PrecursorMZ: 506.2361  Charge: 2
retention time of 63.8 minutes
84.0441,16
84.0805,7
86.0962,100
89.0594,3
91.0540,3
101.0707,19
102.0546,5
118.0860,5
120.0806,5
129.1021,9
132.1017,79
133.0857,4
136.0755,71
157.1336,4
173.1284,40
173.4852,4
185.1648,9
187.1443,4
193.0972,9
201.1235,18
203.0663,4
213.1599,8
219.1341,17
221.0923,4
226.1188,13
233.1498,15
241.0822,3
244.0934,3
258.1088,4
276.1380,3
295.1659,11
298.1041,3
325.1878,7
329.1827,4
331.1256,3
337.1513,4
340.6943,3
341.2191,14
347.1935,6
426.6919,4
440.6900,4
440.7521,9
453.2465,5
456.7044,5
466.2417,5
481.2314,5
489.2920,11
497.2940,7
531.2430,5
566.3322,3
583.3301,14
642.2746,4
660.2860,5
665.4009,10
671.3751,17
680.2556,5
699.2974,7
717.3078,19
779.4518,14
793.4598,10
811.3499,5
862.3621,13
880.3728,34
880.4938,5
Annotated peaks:
132.1017 y1
295.1659 y2
481.2314 y4
811.3499 y7
201.1235 b2
531.2430 b5
660.2860 b6
717.3078 b7
880.3728 b8
642.2746 b6-H2O
699.2974 b7-H2O
862.3621 b8-H2O
173.1284 a2
193.0972 internal-GY-CO
203.0663 internal-SD
221.0923 internal-GY
244.0934 internal-DQ
258.1088 internal-QE
331.1256 internal-SDQ
84.0441 E-H2O immonium
86.0962 L/I immonium
101.0707 Q immonium
102.0546 E immonium
136.0755 Y immonium
Best candidate: SLSDQEGYL, firm, 99%
Mods: none
Monoisotopic mass: 1010.4557 Da
Precursor mass error: +2.0 ppm
Cleavages seen: 5 of 8
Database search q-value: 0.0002
Source protein: mRNA decay activator protein ZFP36L1 (ZFP36L1, Q07352)
Species: Homo sapiens
Observed mass: 1010.458 Da

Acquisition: The analysed material came from Homo sapiens. Recorded for this sample: run type: fraction series; strain: SK-N-MC expressing HLA-A*02:01; material: cells; health: Ewing sarcoma; treatment: interferon gamma; dose: 100 IU/mL; time: 24 h; extract: HLA class I peptides (bb7.2 immunoprecipitation); fraction: 6. Which protease was used? None; the peptides were measured undigested. Fragment spectra were generated by HCD and measured on Orbitrap Fusion.